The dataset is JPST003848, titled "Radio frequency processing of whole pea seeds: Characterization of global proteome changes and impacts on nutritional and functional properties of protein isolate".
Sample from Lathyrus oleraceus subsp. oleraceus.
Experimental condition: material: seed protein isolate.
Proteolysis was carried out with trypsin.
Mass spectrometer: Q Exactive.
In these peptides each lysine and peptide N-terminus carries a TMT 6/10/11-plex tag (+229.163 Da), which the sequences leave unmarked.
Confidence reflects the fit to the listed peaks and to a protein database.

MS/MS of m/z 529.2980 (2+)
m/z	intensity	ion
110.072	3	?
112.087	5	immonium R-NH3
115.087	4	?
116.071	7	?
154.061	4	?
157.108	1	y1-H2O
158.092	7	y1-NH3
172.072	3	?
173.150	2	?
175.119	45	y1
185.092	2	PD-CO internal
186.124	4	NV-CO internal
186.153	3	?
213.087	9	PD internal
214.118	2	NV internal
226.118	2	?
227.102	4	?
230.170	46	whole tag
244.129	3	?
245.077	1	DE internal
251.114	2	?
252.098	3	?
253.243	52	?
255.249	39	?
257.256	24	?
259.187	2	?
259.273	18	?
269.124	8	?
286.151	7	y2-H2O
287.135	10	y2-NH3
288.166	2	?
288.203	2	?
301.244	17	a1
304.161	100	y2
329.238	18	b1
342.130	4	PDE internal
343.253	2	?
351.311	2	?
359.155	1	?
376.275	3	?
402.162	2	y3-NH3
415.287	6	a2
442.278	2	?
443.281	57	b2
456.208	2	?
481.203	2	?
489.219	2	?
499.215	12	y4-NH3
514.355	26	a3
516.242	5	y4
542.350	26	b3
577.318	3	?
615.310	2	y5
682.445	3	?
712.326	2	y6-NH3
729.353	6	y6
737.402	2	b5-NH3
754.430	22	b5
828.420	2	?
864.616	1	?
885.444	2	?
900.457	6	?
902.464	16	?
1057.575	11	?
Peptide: VNVPDER
Conf.: confident, 99%
Chemical formula: C42[13C]4H77N12[15N]O15; Calculated monoisotopic mass: 1056.5767 Da; Explained intensity: 64%; Cleavages seen: 5 of 6; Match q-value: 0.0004; Protein match: Obg-like ATPase 1 (KIW84_014590, A0A9D5BN33); Residues: 66-72; Precursor neutral mass: 1056.581 Da